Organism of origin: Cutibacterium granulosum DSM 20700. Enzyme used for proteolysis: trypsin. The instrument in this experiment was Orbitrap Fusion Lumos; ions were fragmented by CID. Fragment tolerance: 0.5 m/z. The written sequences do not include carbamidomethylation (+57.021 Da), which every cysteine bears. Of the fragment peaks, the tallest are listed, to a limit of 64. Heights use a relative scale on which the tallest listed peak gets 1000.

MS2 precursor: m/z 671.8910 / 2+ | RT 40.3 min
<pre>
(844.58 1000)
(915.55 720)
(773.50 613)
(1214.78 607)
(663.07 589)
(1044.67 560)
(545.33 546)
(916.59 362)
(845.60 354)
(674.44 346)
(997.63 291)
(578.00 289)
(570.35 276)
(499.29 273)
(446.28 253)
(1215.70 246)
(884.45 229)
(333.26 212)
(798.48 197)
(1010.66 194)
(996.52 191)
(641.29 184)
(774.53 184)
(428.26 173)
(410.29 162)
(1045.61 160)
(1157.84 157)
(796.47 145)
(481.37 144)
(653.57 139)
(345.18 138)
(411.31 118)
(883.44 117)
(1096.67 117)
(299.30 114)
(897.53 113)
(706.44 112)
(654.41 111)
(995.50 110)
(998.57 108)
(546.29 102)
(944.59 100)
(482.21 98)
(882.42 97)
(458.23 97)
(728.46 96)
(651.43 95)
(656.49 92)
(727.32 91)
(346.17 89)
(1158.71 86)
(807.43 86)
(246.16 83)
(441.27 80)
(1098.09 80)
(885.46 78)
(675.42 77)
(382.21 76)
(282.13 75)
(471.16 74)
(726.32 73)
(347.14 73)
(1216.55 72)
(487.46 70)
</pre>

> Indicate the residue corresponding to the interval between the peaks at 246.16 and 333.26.
The match is serine (S): gap 87.10, residue mass 87.03.

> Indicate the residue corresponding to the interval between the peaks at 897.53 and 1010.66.
The gap equals 113.13 and corresponds to leucine or isoleucine (L/I), which has a residue mass of 113.08.

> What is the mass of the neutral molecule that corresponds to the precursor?
In daltons, 1341.767, from (m/z − 1.00728) × 2.

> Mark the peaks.
y2: 246.16
b3-17: 282.13
b3: 299.30
y3: 333.26
b4-18: 410.29
b4: 428.26
y4: 446.28
y9^2: 458.23
b5-18: 481.37
b5: 499.29
y5: 545.33
y5 isotope: 546.29
b6: 570.35
b7-18: 651.43
precursor-18^2: 663.07
y6: 674.44
y6 isotope: 675.42
y7: 773.50
y7 isotope: 774.53
b8: 798.48
y8: 844.58
y8 isotope: 845.60
b9: 897.53
y9: 915.55
y9 isotope: 916.59
b10: 1010.66
y10: 1044.67
y10 isotope: 1045.61
y11: 1157.84
y11 isotope: 1158.71
y12: 1214.78
y12 isotope: 1215.70

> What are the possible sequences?
KGIEAAVEVISAR
Assignment confidence: very strong, 99%

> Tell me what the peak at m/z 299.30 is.
m/z 299.30 is b3: the first 3 residues (KGI), charge 1+.

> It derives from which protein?
Chaperonin GroEL (groEL, A0A9X5LSW1), residues 117 to 129.